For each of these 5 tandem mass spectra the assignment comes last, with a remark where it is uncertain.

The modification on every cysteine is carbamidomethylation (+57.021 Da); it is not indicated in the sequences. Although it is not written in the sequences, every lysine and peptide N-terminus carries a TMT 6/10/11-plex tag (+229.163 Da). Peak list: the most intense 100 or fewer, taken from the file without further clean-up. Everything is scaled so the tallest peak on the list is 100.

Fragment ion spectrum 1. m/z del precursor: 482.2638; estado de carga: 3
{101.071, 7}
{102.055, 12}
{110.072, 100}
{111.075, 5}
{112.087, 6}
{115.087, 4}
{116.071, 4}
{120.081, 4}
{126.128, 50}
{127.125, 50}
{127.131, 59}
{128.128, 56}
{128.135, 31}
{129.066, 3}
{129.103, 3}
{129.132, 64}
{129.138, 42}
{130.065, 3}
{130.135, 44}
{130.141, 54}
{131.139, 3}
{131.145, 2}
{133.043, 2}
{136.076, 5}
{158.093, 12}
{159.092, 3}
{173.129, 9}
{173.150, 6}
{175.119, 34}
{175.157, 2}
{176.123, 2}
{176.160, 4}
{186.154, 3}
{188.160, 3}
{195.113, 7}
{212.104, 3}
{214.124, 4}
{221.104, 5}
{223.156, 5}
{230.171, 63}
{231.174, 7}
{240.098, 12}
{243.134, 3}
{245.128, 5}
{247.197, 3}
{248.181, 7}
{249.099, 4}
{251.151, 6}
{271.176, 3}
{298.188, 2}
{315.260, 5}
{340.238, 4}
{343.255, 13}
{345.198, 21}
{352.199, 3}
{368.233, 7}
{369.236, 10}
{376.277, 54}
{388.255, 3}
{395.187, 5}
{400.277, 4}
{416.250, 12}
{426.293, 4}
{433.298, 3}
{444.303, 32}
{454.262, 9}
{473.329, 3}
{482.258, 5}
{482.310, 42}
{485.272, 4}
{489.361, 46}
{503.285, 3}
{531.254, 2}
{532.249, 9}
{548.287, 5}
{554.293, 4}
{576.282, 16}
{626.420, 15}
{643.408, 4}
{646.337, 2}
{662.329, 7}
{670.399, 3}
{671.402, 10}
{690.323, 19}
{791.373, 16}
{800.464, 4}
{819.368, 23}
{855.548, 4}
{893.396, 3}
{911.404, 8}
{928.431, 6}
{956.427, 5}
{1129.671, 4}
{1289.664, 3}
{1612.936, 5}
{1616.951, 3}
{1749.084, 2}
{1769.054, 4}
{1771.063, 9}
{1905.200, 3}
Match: WCNEHLK, 99%
Fragment ions: Imm-E at 102.055; Imm-H at 110.072; Imm-H iso1 at 111.075; reporter at 126.128; reporter at 127.125; reporter at 127.131; reporter at 128.128; reporter at 128.135; reporter at 129.132; reporter at 129.138; reporter at 130.135; reporter at 130.141; reporter at 131.139; reporter at 131.145; Imm-C(cam) at 133.043; Imm-W at 159.092; whole tag at 230.171; whole tag iso1 at 231.174; y1 at 376.277; a1 at 388.255; b1 at 416.250; y2 at 489.361; a2 at 548.287; b2 at 576.282; y3 at 626.420; a3 at 662.329; b3 at 690.323; a4 at 791.373; b4 at 819.368; a5 at 928.431; b5 at 956.427

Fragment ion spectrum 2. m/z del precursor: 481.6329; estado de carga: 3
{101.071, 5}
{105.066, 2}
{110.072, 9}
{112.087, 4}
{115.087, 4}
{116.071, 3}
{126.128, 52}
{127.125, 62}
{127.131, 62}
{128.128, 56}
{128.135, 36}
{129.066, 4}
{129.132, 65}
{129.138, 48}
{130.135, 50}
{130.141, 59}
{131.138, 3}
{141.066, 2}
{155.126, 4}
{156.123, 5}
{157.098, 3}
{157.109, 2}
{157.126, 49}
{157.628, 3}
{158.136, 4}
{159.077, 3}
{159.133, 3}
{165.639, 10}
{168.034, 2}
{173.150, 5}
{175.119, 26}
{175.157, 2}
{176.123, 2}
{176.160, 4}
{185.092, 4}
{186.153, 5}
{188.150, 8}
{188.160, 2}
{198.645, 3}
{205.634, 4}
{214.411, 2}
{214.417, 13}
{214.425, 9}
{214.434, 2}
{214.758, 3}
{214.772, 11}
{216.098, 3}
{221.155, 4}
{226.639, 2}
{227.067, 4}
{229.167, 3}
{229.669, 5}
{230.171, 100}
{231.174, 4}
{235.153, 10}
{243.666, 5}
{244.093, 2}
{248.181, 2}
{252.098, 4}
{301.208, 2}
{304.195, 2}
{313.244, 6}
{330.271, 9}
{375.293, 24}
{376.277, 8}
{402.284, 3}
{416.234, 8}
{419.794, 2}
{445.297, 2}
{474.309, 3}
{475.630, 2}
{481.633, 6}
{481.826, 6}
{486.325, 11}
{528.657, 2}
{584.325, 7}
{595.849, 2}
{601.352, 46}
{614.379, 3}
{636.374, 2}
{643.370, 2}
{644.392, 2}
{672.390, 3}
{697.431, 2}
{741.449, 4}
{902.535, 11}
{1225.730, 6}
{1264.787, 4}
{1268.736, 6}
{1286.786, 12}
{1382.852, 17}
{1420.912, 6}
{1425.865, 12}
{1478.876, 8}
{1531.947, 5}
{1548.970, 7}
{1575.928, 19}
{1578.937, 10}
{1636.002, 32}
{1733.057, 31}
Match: ADEKPLRR, 90%
Fragment ions: Imm-R-NH3 at 112.087; reporter at 126.128; reporter at 127.125; reporter at 127.131; reporter at 128.128; reporter at 128.135; reporter at 129.132; reporter at 129.138; reporter at 130.135; reporter at 130.141; reporter at 131.138; y1-H2O at 157.109; y1 at 175.119; y1 iso1 at 176.123; whole tag at 230.171; whole tag iso1 at 231.174; b1 at 301.208; b2 at 416.234; prec-H2O^3 at 475.630; prec^3 at 481.633; b4 at 902.535

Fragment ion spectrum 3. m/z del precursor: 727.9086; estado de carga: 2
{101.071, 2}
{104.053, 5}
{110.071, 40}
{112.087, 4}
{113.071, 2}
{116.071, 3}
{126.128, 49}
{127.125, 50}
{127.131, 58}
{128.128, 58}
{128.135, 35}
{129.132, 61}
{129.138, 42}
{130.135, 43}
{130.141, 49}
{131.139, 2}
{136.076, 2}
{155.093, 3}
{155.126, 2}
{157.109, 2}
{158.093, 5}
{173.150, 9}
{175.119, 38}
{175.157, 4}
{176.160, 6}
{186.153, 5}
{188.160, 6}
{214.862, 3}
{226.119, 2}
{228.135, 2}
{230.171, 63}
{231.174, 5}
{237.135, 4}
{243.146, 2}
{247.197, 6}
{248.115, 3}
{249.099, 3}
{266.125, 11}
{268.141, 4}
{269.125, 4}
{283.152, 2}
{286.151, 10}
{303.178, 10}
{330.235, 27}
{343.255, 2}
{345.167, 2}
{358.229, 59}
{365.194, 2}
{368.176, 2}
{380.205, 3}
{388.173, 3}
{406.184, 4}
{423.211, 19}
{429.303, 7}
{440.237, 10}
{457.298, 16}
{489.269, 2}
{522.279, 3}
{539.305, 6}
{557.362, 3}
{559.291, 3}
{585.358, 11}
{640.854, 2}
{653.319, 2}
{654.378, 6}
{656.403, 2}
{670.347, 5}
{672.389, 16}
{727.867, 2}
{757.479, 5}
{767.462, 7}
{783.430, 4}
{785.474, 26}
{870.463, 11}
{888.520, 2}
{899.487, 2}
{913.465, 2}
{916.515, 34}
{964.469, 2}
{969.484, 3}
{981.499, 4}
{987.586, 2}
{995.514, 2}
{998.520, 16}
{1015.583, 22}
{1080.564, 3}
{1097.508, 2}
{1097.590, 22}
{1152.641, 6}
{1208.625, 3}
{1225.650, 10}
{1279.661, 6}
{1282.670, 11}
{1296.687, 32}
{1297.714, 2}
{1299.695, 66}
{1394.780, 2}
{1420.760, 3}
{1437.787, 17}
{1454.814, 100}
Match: QVQSLMVHQR, 99%
Fragment ions: Imm-Q at 101.071; Imm-M at 104.053; Imm-H at 110.071; Imm-R-NH3 at 112.087; reporter at 126.128; reporter at 127.125; reporter at 127.131; reporter at 128.128; reporter at 128.135; reporter at 129.132; reporter at 129.138; reporter at 130.135; reporter at 130.141; reporter at 131.139; y1-H2O at 157.109; y1-NH3 at 158.093; y1 at 175.119; internal VQ at 228.135; whole tag at 230.171; whole tag iso1 at 231.174; internal VH at 237.135; internal HQ at 266.125; y2-NH3 at 286.151; y2 at 303.178; a1 at 330.235; b1 at 358.229; internal VHQ at 365.194; internal MVH at 368.176; y3-NH3 at 423.211; a2 at 429.303; y3 at 440.237; b2 at 457.298; y4-NH3 at 522.279; y4 at 539.305; a3 at 557.362; b3 at 585.358; b9^2 at 640.854; y5-NH3 at 653.319; b4-H2O at 654.378; y5 at 670.347; b4 at 672.389; a5 at 757.479; b5-H2O at 767.462; y6 at 783.430; b5 at 785.474; y7 at 870.463; a6 at 888.520; b6-NH3 at 899.487; b6 at 916.515; y8-NH3 at 981.499; a7 at 987.586; y8 at 998.520; b7 at 1015.583; y9-NH3 at 1080.564; y9 at 1097.590; b8 at 1152.641; prec at 1454.814

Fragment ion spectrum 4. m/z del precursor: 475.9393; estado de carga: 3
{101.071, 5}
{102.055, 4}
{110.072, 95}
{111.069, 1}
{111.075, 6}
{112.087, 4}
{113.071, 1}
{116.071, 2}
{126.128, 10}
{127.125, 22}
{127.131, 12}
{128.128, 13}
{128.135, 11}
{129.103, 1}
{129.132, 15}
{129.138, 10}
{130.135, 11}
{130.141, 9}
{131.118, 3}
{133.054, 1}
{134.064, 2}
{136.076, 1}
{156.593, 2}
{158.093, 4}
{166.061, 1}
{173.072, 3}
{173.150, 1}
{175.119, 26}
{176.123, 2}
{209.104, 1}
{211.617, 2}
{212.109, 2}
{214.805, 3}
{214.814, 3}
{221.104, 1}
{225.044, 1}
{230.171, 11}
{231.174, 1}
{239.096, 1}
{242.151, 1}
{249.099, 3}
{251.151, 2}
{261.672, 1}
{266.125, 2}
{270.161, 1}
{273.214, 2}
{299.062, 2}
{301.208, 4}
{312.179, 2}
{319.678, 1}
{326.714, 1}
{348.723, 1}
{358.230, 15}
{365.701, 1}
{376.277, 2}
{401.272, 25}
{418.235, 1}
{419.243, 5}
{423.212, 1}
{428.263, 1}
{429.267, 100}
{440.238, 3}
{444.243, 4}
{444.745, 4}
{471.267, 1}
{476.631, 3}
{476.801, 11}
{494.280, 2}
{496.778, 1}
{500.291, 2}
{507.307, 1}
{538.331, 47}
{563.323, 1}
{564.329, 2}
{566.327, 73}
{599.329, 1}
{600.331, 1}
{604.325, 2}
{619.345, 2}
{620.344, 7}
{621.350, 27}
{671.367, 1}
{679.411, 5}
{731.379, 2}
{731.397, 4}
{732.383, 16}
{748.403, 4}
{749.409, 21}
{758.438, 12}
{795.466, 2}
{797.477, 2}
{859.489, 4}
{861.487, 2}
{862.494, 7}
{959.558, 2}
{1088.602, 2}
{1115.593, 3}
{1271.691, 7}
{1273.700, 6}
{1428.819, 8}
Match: no reliable match

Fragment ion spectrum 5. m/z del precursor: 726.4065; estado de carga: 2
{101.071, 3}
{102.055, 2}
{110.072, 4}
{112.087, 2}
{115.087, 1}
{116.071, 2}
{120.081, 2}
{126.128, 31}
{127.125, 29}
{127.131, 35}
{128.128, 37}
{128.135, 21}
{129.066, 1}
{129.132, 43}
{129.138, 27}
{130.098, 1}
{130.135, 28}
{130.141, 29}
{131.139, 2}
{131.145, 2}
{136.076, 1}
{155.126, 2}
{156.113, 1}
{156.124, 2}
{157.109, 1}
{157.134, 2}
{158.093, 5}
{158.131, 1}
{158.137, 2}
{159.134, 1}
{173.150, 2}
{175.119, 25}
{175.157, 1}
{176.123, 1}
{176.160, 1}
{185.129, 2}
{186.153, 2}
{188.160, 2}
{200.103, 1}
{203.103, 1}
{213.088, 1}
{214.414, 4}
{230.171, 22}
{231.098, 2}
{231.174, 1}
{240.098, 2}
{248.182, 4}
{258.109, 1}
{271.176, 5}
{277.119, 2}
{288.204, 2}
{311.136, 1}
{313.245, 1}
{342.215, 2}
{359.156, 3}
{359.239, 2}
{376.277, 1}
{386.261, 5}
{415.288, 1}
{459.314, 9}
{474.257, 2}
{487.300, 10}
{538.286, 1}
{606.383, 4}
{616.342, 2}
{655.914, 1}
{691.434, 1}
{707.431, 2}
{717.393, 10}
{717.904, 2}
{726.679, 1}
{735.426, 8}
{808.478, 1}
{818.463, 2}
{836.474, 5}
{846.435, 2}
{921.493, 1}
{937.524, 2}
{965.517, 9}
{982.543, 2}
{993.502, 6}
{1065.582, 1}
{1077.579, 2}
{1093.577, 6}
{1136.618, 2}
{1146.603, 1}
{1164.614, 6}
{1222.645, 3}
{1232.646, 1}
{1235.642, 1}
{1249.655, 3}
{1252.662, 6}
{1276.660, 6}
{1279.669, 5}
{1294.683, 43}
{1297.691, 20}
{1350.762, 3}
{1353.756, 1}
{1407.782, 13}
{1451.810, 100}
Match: unassigned

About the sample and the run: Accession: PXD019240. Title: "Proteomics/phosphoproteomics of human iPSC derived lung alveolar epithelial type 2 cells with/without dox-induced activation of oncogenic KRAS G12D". Species of origin: Homo sapiens. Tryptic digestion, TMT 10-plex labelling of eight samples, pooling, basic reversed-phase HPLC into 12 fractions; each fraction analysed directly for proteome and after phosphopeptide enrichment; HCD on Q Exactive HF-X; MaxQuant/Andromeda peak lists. The digestion used trypsin. The measurements were made on Q Exactive HF-X. Charge deconvolution was applied to those fragments whose charge was readable.